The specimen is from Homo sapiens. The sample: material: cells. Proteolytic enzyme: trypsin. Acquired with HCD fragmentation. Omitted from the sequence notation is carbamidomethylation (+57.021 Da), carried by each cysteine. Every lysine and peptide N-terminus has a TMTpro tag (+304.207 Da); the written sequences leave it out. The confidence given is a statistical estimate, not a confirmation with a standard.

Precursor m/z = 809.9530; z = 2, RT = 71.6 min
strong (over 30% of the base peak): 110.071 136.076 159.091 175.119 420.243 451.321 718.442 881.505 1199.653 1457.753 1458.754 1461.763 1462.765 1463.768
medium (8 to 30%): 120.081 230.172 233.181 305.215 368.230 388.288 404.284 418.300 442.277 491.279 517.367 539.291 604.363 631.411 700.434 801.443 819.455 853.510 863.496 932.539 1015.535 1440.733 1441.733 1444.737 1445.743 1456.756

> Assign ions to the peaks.
175.119 y1+; 305.215 tag ion; 368.230 y3-NH3+; 420.243 b1+; 442.277 y4+; 491.279 b2+; 539.291 y5-NH3+; 604.363 b3+; 801.443 precursor-NH3++; 819.455 b5+; 932.539 b6+; 1015.535 y9+; 1199.653 y11+

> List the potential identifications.
DALSQLMNGPIR
Estimated confidence: almost certain
Close rivals: -

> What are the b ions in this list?
b1, b2, b3, b5 and b6.

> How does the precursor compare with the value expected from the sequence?
The theoretical m/z is 809.9489, which gives an error of +5.0 ppm.

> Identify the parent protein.
Retinoid-inducible serine carboxypeptidase (SCPEP1, Q9HB40), residues 307 to 318.